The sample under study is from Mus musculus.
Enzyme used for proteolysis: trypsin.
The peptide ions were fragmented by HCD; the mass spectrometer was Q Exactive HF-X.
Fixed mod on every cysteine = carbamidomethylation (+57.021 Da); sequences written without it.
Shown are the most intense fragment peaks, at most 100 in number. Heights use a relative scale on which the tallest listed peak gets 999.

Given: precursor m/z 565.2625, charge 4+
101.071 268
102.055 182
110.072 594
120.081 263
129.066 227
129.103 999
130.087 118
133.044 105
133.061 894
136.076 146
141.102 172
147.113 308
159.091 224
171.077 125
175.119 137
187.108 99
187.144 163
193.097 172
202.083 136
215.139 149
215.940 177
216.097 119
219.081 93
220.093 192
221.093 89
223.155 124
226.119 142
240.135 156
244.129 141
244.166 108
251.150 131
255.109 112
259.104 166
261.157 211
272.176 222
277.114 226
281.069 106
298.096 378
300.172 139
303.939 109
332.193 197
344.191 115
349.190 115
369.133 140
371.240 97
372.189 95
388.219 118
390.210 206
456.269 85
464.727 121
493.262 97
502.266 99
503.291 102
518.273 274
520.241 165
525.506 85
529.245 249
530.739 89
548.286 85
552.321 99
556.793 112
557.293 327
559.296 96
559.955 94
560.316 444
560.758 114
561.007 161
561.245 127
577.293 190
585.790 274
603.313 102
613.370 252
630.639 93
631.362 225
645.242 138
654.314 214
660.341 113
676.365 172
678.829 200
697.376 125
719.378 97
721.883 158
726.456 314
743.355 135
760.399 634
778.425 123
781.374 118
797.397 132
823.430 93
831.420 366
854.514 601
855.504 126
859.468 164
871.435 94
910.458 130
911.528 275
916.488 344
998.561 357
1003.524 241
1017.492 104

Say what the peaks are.
imm E 102.055, imm H 110.072, imm F 120.081, a1 133.044, imm W 159.091, y1 175.119, internal GGT 216.097, b2 298.096, y7++ 349.190, b3 369.133, y4 390.210, y9++ 464.727, y5 503.291, y10-H2O++ 520.241, y10++ 529.245, y6 560.316, prec-H2O++++ 560.758, prec-NH3++++ 561.007, y11++ 585.790, y16+++ 630.639, b5 645.242, y17+++ 654.314, y12++ 678.829, y7 697.376, y13++ 743.355

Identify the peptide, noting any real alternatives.
CHAFEKEWIECAHGIGGTR - very high, 99%

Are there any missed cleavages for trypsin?
The number of missed sites is 1: after K6.

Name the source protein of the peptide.
NADH dehydrogenase [ubiquinone] iron-sulfur protein 5 (Ndufs5, Q99LY9), residues 33 to 51.

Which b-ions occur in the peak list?
b2, b3 and b5.